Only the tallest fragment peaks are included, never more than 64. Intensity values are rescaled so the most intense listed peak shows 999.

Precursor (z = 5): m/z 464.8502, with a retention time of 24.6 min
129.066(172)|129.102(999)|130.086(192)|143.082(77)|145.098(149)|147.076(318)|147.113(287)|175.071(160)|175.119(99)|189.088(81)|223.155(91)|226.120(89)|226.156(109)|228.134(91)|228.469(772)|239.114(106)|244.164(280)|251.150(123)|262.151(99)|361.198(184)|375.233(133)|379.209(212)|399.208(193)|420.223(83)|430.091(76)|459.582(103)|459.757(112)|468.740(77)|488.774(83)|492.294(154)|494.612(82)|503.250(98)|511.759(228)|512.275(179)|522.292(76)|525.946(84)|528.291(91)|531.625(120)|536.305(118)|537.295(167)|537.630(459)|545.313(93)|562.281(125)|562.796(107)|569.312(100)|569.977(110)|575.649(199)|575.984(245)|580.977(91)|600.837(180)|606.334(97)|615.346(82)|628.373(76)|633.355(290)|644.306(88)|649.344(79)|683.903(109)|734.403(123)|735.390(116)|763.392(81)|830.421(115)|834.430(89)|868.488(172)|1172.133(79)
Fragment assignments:
- 129.102: y_1-18
- 147.076: a_2
- 633.355: y_6
- 147.113: y_1
- 130.086: y_1-17
- 600.837: y_11-17(2+)
- 868.488: y_17(2+)
- 175.071: b_2
- 734.403: y_7
- 536.305: y_5
- 545.313: y_10(2+)
- 226.120: int. GPA
- 488.774: y_9(2+)
- 420.223: int. PPGPA
- 615.346: y_6-18
Peptide matches:
#1 SSTATHPPGPAVQLNKTPSSSKK	fairly confident
Monoisotopic mass: 2319.2183 Da | Bond coverage: 8 of 22 | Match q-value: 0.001 | Source protein: Ribosomal RNA processing protein 1 homolog B (RRP1B, Q14684) | Neutral mass: 2319.215 Da | Order not fixed by the main ion series: T3-H6, P7-Q13, N15-K16, S19-K22

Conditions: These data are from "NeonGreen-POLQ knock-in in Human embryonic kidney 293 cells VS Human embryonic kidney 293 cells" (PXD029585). Taxonomy: Homo sapiens. The sample: strain: HEK-293T; material: nuclear extract; extract: mNeonGreen-Trap immunoprecipitation. Enzymatic digestion was performed using trypsin. The peptide ions were fragmented by HCD; the mass spectrometer was Orbitrap Exploris 480.